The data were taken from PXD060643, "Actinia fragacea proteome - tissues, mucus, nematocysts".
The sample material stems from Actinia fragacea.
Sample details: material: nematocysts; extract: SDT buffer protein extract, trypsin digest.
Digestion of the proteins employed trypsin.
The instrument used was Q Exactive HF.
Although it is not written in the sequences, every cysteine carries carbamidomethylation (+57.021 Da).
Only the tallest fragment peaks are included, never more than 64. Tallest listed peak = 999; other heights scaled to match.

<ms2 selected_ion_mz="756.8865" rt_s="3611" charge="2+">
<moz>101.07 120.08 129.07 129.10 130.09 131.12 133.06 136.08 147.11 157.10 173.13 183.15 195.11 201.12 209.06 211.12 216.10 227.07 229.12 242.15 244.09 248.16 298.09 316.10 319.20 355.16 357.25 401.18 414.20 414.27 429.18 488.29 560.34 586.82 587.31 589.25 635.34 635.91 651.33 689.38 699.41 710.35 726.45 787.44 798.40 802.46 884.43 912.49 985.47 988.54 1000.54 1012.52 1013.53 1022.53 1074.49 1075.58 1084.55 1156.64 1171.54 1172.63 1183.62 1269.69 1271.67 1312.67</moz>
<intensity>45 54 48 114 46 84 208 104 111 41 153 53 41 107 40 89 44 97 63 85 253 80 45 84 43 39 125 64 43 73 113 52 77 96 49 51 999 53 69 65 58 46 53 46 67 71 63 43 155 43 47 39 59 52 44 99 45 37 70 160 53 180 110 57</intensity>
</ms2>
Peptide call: DQPPSWLELQATK, probability 99%
PTMs: none | Share of listed intensity explained: 47% | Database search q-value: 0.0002 | Precursor neutral mass: 1511.758 Da | Residues whose order the peaks leave open: D1-Q2, L9-Q10
Peaks accounted for:
147.11  y1+
248.16  y2+
319.20  y3+
560.34  y5+
689.38  y6+
802.46  y7+
988.54  y8+
1075.58  y9+
1172.63  y10+
586.82  y10++
1269.69  y11+
635.34  y11++
244.09  b2+
129.10  y1-H2O+
130.09  y1-NH3+
227.07  b2-NH3+
216.10  a2+
195.11  internal PP
710.35  internal PPSWLE
101.07  imm. Q
Looks chimeric with: IQDGVNVEAVMPLK/2 at m/z 756.91, with b2+ 242.15, y3+ 357.25, b4+ 414.20, y4+ 488.29, y7+ 787.44, y9+ 1000.54, y11+ 1156.64, y12+ 1271.67